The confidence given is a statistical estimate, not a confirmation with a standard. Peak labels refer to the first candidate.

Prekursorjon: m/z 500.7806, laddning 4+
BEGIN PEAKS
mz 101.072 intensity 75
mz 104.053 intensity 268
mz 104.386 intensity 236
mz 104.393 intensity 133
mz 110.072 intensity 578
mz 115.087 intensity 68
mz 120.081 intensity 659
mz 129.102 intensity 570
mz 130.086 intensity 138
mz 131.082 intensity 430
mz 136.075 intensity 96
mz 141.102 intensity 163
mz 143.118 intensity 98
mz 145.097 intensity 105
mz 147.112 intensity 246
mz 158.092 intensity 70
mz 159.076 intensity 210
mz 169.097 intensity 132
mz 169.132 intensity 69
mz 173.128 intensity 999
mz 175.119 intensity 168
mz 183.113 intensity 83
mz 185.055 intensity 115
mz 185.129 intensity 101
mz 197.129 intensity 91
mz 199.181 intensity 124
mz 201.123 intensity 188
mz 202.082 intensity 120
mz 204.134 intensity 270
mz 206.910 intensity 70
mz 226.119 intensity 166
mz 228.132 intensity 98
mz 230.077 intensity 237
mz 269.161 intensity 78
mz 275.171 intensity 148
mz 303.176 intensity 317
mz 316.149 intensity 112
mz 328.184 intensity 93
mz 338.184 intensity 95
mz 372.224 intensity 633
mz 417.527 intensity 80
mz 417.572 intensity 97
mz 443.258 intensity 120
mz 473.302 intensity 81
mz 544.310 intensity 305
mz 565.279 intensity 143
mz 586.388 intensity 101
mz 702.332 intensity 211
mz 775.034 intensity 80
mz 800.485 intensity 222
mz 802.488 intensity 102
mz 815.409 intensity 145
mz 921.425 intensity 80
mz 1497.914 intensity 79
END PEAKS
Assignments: 120.081 is F immonium, 372.224 is y4, 129.102 is y1-H2O, 544.310 is y6, 204.134 is y2, 104.053 is M immonium, 147.112 is y1, 230.077 is b2, 226.119 is int(PAG), 275.171 is y3, 130.086 is y1-NH3, 443.258 is y5, 202.082 is a2, 228.132 is int(AGV)
Putative IDs:
#1 DNMKKPVVGFIAGVTAPAGK: 90%
Elemental formula: C90H150N24O25S; Calculated mass: 1999.0925 Da; Mass error: +0.4 ppm; Share of listed intensity explained: 38%

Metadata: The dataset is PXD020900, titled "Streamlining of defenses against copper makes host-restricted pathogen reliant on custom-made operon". The specimen is from Bordetella bronchiseptica. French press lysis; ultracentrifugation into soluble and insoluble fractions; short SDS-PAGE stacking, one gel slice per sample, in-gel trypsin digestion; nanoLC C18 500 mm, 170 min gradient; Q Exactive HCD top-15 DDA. Conditions of this sample: material: cells; medium: Stainer-Scholte medium. Digest: trypsin. Measurements were performed with Q Exactive as the instrument.